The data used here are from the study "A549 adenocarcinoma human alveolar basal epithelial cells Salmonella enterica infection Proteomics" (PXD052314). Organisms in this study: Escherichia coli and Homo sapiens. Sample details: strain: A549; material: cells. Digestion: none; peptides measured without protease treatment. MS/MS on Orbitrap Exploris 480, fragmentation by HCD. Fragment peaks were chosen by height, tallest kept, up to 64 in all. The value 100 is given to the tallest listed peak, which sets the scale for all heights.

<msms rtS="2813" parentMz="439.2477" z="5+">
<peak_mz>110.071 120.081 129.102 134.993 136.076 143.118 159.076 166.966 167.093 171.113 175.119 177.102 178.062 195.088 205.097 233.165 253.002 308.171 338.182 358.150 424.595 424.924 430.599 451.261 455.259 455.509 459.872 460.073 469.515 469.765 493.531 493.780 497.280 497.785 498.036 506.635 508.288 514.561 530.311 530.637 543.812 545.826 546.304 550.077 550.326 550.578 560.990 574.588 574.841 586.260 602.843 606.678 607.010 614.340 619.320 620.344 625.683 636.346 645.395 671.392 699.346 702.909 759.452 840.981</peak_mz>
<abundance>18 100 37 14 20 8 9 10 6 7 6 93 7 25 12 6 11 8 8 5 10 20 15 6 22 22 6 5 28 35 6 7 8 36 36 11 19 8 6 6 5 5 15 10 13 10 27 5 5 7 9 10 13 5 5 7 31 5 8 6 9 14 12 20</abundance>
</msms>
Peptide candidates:
1. GFIGHYLDQKRLKQGLYR (very high)
Molecular formula: C101H158N30O25
Error: +0.3 ppm
Share of listed intensity explained: 52%
Protein match: ATP-citrate synthase (ACLY, P53396)
Taxon: Homo sapiens
Neutral mass: 2191.202 Da
Order not shown by the fragments: G1-F2, Q9-K13, G15-L16
Assignments:
120.08  Imm-F
177.10  a2
625.68  y15^3
560.99  y13^3
195.09  GH internal
136.08  Imm-Y
840.98  y13^2
508.29  y4
110.07  Imm-H
430.60  y10^3
702.91  y11^2
607.01  y14^3 M+1
205.10  b2
759.45  y12^2
506.64  y12^3
606.68  y14^3
143.12  IG-CO internal
308.17  IGH internal
338.18  y2
645.40  y10^2
171.11  IG internal
167.09  GH-CO internal
175.12  y1
358.15  GHY internal
636.35  y5
619.32  y5-NH3